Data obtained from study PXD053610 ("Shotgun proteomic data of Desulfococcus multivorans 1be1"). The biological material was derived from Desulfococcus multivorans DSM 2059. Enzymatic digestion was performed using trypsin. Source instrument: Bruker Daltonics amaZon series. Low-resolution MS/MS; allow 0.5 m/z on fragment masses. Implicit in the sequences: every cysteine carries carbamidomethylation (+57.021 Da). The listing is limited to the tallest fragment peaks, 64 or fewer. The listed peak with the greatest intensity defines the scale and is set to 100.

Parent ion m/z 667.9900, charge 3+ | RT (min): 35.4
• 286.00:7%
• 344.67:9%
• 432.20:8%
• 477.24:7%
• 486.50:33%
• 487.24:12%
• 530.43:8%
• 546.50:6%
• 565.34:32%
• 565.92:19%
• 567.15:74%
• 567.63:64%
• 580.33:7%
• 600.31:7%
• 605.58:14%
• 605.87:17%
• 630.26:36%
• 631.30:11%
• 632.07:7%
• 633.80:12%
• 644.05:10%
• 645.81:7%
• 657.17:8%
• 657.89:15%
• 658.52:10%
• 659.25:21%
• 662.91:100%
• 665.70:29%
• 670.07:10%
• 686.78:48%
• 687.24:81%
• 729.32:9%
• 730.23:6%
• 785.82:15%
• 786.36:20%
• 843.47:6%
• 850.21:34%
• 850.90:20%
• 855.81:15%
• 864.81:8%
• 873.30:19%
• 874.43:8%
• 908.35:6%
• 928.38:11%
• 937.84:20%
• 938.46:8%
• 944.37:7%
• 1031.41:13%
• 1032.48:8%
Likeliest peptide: STDPNDKDASPADAAATVKK
ID confidence: confident, 99%
Modified residues: none | Calculated monoisotopic mass: 2000.9651 Da | Precursor error: -8.4 ppm | Backbone bonds with an ion: 9 of 19 | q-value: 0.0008 | Protein's organism: Desulfococcus multivorans | Neutral mass: 2000.948 Da | Order not fixed by the main ion series: S1-T2, P4-D6, K7-D8, P11-D13, A16-K19
Matched peaks:
  687.24 y14(2+)
  567.15 y17(3+)
  630.26 b6
  850.21 y17(2+)
  486.50 y10(2+)
  565.34 y12(2+)
  786.36 y8-17
  873.30 b8
  657.89 b13(2+)
  605.58 y18(3+)
  1031.41 b10
  487.24 a5
  928.38 b19(2+)
  631.30 b6+i
  344.67 y7(2+)
  1032.48 b10+i
  286.00 b3-18
  944.37 b9
  477.24 y10-18(2+)
  546.50 y5